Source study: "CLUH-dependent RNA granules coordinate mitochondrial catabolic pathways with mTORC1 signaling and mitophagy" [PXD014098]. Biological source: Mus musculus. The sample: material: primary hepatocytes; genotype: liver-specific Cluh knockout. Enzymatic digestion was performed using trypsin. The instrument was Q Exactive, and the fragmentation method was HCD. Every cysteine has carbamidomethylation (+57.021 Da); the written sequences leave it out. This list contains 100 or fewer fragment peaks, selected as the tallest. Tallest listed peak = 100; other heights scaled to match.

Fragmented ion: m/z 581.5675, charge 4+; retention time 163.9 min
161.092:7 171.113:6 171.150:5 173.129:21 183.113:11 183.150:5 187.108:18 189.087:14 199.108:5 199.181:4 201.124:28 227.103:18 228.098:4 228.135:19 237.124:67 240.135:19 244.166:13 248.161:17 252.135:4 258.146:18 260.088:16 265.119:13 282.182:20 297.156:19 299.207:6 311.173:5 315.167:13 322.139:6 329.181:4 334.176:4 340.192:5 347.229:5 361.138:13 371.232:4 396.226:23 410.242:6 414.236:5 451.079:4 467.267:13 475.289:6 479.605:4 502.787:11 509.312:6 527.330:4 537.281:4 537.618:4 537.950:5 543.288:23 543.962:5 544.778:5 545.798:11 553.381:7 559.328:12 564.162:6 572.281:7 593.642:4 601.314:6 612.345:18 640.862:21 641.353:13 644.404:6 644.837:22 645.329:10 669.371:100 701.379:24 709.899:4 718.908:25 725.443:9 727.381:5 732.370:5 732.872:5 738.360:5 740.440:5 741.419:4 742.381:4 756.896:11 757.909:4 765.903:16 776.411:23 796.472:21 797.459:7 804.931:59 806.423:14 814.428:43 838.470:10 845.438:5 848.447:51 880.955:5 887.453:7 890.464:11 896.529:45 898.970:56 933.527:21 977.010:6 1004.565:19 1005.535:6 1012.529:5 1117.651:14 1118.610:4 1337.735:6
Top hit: ISVAGVTSGN(+0.98)VGYLAHAIHQVTK
Conf.: confident, 98%
Formula: C103H167N29O32
Source protein: Aspartate aminotransferase, mitochondrial (Got2, P05202)
Location: 408-430
Stretches of unproven order: I1-S2, G5-V6, A17-I18, T22-K23
Fragment annotation: 161.092 [int TS-CO], 171.113 [int VA], 173.129 [a2], 183.113 [b2-H2O], 187.108 [int SV], 189.087 [int TS], 201.124 [b2], 228.135 [int QV], 240.135 [int SVA-H2O], 248.161 [y2], 258.146 [int SVA], 260.088 [int SGN(+0.98)], 282.182 [b3-H2O], 311.173 [int QVT-H2O], 315.167 [int SVAG], 329.181 [int QVT], 334.176 [int GYL], 347.229 [y3], 361.138 [int TSGN(+0.98)], 371.232 [b4], 410.242 [b5-H2O], 467.267 [y8²⁺], 475.289 [y4], 479.605 [y13³⁺], 502.787 [y9²⁺], 509.312 [b6-H2O], 559.328 [y10²⁺], 612.345 [y5], 640.862 [y11²⁺], 669.371 [y12²⁺], 709.899 [y13-H2O²⁺], 718.908 [y13²⁺], 776.411 [y14²⁺], 796.472 [y7], 804.931 [y15²⁺], 848.447 [y16²⁺], 887.453 [b10], 890.464 [y17-NH3²⁺], 898.970 [y17²⁺], 933.527 [y8], 977.010 [y19²⁺], 1004.565 [y9], 1012.529 [y20²⁺], 1117.651 [y10], 1337.735 [y12]